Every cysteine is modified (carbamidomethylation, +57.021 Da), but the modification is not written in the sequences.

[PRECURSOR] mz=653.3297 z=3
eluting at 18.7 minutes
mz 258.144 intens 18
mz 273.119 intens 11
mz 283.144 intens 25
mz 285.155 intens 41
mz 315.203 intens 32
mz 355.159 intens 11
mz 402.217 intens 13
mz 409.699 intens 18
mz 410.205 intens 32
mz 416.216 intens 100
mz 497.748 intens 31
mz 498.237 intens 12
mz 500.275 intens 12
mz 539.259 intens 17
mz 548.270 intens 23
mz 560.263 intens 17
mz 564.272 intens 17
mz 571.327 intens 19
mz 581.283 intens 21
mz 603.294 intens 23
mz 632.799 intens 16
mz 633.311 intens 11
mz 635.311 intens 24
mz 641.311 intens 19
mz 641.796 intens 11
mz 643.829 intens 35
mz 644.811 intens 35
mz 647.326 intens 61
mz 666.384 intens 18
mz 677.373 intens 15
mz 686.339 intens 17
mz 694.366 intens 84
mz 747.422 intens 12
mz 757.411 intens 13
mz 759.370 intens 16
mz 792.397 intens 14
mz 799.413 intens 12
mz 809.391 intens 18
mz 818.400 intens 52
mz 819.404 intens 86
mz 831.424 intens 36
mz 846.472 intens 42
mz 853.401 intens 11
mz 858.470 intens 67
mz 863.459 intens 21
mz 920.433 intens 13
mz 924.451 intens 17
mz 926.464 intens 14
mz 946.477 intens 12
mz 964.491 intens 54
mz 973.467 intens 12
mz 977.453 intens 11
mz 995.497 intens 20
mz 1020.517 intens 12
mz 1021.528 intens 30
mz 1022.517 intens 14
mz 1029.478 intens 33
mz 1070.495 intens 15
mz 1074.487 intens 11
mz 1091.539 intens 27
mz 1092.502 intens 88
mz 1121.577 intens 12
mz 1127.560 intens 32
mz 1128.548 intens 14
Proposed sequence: RFNYLHYTADKTATEK
Confidence in the match: 0.90
Mods: none | Chemical formula: C88H132N24O27 | Monoisotopic mass: 1956.9694 Da | Intensity explained: 41% | Backbone bonds with an ion: 7 of 15 | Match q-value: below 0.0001
Fragment assignments: 258.144 (y2-H2O) | 416.216 (b6²⁺) | 497.748 (b7²⁺) | 539.259 (b8-H2O²⁺) | 548.270 (b8²⁺) | 564.272 (y10²⁺) | 581.283 (b4) | 632.799 (b10-NH3²⁺) | 641.311 (b10²⁺) | 647.326 (prec-H2O³⁺) | 677.373 (y6) | 694.366 (b5) | 792.397 (y7) | 819.404 (y14-NH3²⁺) | 831.424 (b6) | 863.459 (y8) | 946.477 (y9-H2O) | 964.491 (y9) | 977.453 (b7-NH3) | 1127.560 (y10)

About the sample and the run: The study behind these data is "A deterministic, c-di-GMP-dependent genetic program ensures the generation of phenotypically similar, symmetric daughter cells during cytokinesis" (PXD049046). The sample material stems from Myxococcus xanthus. Sample details: material: cells; treatment: biotin 100 µM and cephalexin 35 µg/ml; time: 4 h; medium: 1% CTT liquid medium; extract: streptavidin enrichment of biotinylated proteins, on-bead tryptic digest. The digesting enzyme was trypsin. The mass spectrometer used was Orbitrap Exploris 480, with HCD as the fragmentation method.